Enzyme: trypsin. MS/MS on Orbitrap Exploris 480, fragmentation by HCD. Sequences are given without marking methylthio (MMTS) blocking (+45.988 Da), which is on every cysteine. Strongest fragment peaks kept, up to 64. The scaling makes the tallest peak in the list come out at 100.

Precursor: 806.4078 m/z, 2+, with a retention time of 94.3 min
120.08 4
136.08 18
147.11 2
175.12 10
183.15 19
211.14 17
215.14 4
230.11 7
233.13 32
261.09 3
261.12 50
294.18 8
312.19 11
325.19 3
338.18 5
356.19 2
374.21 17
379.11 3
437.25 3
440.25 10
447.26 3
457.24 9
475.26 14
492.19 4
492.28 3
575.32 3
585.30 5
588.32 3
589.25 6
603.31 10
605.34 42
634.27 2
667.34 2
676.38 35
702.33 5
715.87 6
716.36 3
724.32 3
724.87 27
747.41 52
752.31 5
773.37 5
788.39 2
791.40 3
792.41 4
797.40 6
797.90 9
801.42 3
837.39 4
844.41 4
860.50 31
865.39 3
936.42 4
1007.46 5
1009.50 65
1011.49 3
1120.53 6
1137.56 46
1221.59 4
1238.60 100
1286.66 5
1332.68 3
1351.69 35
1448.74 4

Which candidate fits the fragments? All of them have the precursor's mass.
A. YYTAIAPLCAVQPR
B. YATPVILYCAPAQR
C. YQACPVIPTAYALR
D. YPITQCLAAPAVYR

Choose D, YPITQCLAAPAVYR. Ion matches (b and y): 3 for A, 4 for B, 3 for C and 21 for D.

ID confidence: 0.99
Fragment assignments:
ion	m/z
Y immonium	136.08
y1+	175.12
int PI-CO	183.15
int PI	211.14
int IT	215.14
int TQ	230.11
a2+	233.13
b2+	261.12
int PIT-H2O	294.18
int PIT	312.19
y2+	338.18
b3-H2O+	356.19
b3+	374.21
int TQC	379.11
y3+	437.25
a4+	447.26
b4-H2O+	457.24
b4+	475.26
a5+	575.32
b5-H2O+	585.30
int PITQC	589.25
b5+	603.31
y5+	605.34
y12-H2O++	667.34
y6+	676.38
int PITQCL	702.33
y13-H2O++	715.87
y13-NH3++	716.36
a6+	724.32
y13++	724.87
y7+	747.41
b6+	752.31
precursor-H2O++	797.40
precursor-NH3++	797.90
a7+	837.39
y8+	860.50
b7+	865.39
b8+	936.42
b9+	1007.46
y9+	1009.50
y10-NH3+	1120.53
y10+	1137.56
y11-NH3+	1221.59
y11+	1238.60
y12+	1351.69
y13+	1448.74